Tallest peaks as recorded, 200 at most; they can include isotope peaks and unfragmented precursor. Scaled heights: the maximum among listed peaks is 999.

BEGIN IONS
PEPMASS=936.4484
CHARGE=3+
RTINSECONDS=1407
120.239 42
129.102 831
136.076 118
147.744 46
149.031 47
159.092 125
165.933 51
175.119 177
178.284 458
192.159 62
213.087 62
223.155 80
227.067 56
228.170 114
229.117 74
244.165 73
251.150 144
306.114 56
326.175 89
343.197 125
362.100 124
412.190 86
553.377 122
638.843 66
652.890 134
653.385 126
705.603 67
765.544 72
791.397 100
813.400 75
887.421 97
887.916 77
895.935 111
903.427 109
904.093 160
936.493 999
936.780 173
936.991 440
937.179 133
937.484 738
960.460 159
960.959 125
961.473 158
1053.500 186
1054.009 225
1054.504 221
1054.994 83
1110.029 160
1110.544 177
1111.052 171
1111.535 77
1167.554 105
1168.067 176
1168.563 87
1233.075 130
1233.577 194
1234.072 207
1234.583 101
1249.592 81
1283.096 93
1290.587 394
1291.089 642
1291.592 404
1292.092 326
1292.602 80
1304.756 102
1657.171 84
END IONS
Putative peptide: VKDMDLWEQQEEERITTMQLER
Probability: 0.90
Formula: C118H191N33O42S2; Monoisotopic mass: 2806.3266 Da; Backbone bonds with an ion: 9 of 21; Source protein: Eukaryotic translation initiation factor 3 subunit A (Eif3a, P23116); Location: 719-740; Order not shown by the fragments: D5-L6, Q9-E12, E13-E21
Fragment annotation:
- W immonium, 159.092
- y1, 175.119
- b2, 228.170
- b3-NH3, 326.175
- b3, 343.197
- internal-DMD, 362.100
- y10++, 638.843
- y14-NH3++, 887.421
- y14-NH3++ isotope, 887.916
- y14++, 895.935
- y21+++, 903.427
- y15++, 960.460
- y15++ isotope, 960.959
- y16++, 1053.500
- y16++ isotope, 1054.009
- y16++ 2nd isotope, 1054.504
- y18++, 1167.554
- y19++, 1233.075
- y19++ isotope, 1233.577
- y19++ 2nd isotope, 1234.072
- y19++ 3rd isotope, 1234.583
- y20++, 1290.587
- y20++ isotope, 1291.089
- y20++ 2nd isotope, 1291.592
- y20++ 3rd isotope, 1292.092

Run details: In terms of species, the sample is from Mus musculus. The sample: material: chromatoid body from testis; genotype: control (Smg6 floxed, Ngn3-Cre negative); extract: DDX4 immunoprecipitation (chromatoid body isolation). Protein digestion was performed with trypsin. Precursors were fragmented using HCD; instrument: LTQ Orbitrap Elite.